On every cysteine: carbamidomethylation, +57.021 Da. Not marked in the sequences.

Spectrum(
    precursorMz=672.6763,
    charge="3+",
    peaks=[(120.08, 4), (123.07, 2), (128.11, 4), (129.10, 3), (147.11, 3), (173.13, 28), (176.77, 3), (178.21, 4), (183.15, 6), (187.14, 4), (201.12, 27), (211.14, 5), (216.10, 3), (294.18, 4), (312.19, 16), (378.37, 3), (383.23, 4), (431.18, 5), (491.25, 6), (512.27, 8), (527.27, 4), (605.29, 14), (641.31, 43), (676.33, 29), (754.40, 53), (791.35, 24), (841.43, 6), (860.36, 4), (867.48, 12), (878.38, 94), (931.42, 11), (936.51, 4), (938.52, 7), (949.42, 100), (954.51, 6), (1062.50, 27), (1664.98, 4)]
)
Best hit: VTPITAEELLASDANSQEK
Confidence: 99%
PTMs: none
Formula: C85H142N22O34
Calculated monoisotopic mass: 2015.0059 Da
Mass error: +0.6 ppm
Explained intensity: 80%
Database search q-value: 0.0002
Protein: Phosphoinositide 3-kinase adapter protein 1 isoform X1 (LOC113497785, A0A7E5VY85)
Residues: 236-254
Measured neutral mass: 2015.007 Da
Identified fragments: {"949.42": "y9", "878.38": "y8", "641.31": "int. PITAEE", "676.33": "y6", "173.13": "a2", "1062.50": "y10", "201.12": "b2", "791.35": "y7", "312.19": "int. TPI", "605.29": "y5", "931.42": "y9-18", "512.27": "int. PITAE", "183.15": "int. PI-28", "841.43": "b8", "954.51": "b9", "211.14": "int. PI", "431.18": "y8-17(2+)", "294.18": "int. TPI-18", "936.51": "b9-18", "216.10": "int. SQ", "129.10": "y1-18", "147.11": "y1"}

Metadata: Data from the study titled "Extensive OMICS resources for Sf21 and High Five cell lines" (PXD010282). The study's record names Spodoptera frugiperda and Trichoplusia ni. enzyme=trypsin. Peaks come from MaxQuant's processed lists, in which most multiply charged fragments are given as 1+.